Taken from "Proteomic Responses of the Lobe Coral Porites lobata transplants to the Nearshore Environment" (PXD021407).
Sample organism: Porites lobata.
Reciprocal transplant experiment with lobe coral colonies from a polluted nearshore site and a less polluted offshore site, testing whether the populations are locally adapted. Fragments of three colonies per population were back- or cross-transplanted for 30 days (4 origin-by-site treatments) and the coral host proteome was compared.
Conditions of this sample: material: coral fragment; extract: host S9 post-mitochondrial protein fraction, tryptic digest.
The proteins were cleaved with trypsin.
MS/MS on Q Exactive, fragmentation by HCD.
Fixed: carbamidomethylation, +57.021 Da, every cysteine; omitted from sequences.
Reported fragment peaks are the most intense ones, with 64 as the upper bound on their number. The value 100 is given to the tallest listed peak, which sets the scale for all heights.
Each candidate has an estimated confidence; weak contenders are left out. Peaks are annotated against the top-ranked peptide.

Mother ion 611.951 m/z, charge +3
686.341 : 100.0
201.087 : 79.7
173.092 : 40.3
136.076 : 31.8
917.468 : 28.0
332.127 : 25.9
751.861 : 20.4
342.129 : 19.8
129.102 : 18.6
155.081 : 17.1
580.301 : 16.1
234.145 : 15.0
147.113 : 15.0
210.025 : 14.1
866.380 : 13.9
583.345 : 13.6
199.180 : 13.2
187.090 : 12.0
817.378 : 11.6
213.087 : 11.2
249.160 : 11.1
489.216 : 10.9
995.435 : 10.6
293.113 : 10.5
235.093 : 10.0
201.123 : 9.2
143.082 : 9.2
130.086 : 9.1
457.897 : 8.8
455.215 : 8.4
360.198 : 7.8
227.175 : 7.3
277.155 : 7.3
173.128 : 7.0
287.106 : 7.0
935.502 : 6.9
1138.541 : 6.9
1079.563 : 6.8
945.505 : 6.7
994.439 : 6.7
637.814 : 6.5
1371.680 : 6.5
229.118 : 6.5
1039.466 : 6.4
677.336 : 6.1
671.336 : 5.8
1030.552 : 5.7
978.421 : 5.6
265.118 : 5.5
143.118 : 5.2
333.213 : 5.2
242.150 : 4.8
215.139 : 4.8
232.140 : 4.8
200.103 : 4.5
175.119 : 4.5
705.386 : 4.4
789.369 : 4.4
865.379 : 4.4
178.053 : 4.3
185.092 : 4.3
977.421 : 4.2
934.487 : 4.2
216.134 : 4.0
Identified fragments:
y1 147.113
y2 234.145
y3 333.213
y6 705.386
y8 917.468
y9 1030.552
y10²⁺ 580.301
y11²⁺ 637.814
y12 1371.680
y12²⁺ 686.341
y13²⁺ 751.861
y14²⁺ 817.378
b2 201.087
b3 332.127
y1-H2O 129.102
y1-NH3 130.086
y2-H2O 216.134
y12-H2O²⁺ 677.336
a2 173.092
int(PD-CO) 185.092
int(EV-CO) 201.123
int(PD) 213.087
int(EV) 229.118
int(PDE) 342.129
int(PDEL) 455.215
Possible peptides:
- AEMMPDELPDRSEVSK: 99%
Modified residues: none; Formula: C75H124N20O29S2; Share of listed intensity explained: 59%; Bonds covered: 11 of 15; Organism: Porites lobata; Precursor neutral mass: 1832.831 Da; Order not fixed by the main ion series: A1-E2, P9-D10, R11-E13